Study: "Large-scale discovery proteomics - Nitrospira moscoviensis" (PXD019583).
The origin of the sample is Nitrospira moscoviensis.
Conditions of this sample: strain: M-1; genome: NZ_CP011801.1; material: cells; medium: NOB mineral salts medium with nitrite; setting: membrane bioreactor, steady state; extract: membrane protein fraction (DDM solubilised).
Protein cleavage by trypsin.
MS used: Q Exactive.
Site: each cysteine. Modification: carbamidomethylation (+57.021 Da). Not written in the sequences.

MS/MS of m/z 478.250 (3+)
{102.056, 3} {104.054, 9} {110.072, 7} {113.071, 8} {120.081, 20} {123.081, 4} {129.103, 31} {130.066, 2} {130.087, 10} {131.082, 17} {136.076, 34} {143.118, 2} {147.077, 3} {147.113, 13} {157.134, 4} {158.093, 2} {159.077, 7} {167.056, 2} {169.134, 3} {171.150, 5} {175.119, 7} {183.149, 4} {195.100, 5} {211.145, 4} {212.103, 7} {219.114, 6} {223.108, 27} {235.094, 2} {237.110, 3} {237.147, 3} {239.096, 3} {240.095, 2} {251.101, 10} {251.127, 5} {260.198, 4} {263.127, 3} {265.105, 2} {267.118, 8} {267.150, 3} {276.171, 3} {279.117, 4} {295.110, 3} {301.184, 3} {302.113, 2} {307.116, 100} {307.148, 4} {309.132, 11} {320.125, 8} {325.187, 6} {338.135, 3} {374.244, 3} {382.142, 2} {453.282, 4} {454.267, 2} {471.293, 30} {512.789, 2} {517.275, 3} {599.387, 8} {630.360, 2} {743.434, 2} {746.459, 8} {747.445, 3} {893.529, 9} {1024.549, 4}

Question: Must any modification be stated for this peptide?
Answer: No modifications to list.

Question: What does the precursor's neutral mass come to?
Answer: The calculation (m/z − 1.00728) × 3 returns 1431.728 Da.

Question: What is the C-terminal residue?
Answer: Lysine (K)

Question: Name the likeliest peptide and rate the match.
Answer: ASSYMFFKPNLK
Probability: 99%

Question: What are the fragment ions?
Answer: 104.054 is Imm-M | 120.081 is Imm-F | 129.103 is y1-H2O | 130.087 is y1-NH3 | 131.082 is a2 | 136.076 is Imm-Y | 147.113 is y1 | 159.077 is b2 | 260.198 is y2 | 320.125 is SSY-H2O internal | 325.187 is PNL internal | 338.135 is SSY internal | 374.244 is y3 | 382.142 is SYM internal | 453.282 is y4-H2O | 454.267 is y4-NH3 | 471.293 is y4 | 512.789 is y8++ | 599.387 is y5 | 746.459 is y6 | 893.529 is y7

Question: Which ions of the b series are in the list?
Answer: b2.

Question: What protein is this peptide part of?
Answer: Lipoprotein (NITMOv2_2289, A0A0K2GCM1), residues 171 to 182.

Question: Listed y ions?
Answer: y1, y2, y3, y4, y5, y6, y7 and y8.